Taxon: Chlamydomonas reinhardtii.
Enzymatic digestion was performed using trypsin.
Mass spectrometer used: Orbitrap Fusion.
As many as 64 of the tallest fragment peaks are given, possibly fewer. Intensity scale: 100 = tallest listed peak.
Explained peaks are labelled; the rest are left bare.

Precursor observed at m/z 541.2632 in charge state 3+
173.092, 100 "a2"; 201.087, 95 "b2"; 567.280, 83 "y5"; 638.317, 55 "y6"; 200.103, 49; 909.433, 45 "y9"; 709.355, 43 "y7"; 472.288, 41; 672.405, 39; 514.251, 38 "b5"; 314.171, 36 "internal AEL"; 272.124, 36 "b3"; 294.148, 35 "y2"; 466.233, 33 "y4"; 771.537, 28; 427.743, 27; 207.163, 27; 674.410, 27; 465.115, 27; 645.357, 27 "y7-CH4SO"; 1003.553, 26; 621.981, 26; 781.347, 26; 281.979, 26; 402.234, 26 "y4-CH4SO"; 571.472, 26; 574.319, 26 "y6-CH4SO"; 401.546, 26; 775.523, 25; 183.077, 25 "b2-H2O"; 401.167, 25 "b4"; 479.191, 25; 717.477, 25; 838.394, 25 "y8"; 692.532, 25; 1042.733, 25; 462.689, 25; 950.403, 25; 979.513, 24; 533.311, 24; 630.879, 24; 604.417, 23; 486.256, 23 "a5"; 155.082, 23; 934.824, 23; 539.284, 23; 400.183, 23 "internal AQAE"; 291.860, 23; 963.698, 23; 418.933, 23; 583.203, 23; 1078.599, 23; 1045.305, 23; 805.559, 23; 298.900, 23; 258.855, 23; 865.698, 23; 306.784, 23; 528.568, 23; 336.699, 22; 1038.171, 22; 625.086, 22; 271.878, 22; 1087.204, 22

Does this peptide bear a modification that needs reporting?
Reportable modification: yes; oxidation on M15.

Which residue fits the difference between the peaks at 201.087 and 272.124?
The interval measures 71.037 and matches alanine (A), residue mass 71.037.

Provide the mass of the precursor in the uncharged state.
Take the m/z, subtract 1.00728, multiply what remains by 3, and you get 1620.768 Da.

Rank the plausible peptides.
AEAELAQAEAATTAM[Oxidation]K
Certainty: almost certain, 99%

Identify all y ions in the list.
y2, y4, y5, y6, y7, y8 and y9.

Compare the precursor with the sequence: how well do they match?
Since the calculated m/z is 541.2628, the error works out to +0.8 ppm.